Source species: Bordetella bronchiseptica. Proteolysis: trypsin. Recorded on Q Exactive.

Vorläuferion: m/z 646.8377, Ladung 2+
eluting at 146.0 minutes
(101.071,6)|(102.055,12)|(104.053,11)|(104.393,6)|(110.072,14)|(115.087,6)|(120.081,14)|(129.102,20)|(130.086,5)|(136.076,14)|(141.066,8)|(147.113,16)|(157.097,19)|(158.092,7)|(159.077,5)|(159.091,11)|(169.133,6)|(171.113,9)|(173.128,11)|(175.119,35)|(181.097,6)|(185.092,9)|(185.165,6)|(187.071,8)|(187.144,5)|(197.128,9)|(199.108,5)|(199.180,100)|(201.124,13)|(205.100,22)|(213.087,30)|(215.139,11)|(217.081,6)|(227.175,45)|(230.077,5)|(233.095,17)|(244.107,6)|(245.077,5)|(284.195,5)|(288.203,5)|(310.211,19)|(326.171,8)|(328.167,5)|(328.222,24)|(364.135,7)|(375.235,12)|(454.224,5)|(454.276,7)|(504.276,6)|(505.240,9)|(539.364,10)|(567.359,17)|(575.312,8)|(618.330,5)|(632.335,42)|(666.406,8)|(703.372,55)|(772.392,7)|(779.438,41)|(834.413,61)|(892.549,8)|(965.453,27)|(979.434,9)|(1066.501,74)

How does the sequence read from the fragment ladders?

The precursor ion (m/z 646.8377, charge 2+) has a neutral mass of 1291.661 Da.

y ions read from the C-terminal end; the starting point is water plus a proton (19.018):
y1 175.119: +156.101 = R
y2 288.203: +113.084 = L/I
y3 375.235: +87.032 = S
y4 504.276: +129.041 = E
y5 575.312: +71.036 = A
y6 632.335: +57.023 = G
y7 703.372: +71.037 = A
y8 834.413: +131.041 = M
y9 965.453: +131.040 = M
y10 1066.501: +101.048 = T
Interval from the last y ion to the full peptide (MH+): 226.17 = maybe L/I + L/I

b fragments, read from the N-terminus, starting with one proton (1.007):
b2 227.175: +226.168 = maybe L/I + L/I
b3 328.222: +101.047 = T

So far the sequence reads [gap 226.168]TMMAGAESLR, with masses in place of the unread parts. L = Leu or Ile.

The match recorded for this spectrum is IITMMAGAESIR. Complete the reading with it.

226.168 = II (calculated 226.168)
Peptide mass: 1291.663 Da (calculated).

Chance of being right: 99%
Peaks accounted for: 102.055: immonium E; 104.053: immonium M; 158.092: y1-NH3; 173.128: internal SI-CO; 175.119: y1; 187.144: internal IT-CO; 197.128: internal IT-H2O; 199.180: a2; 201.124: internal SI; 205.100: internal TM-CO; 215.139: internal IT; 217.081: internal ES; 227.175: b2; 233.095: internal TM; 288.203: y2; 310.211: b3-H2O; 328.222: b3; 364.135: internal TMM; 375.235: y3; 504.276: y4; 575.312: y5; 632.335: y6; 703.372: y7; 834.413: y8; 965.453: y9; 1066.501: y10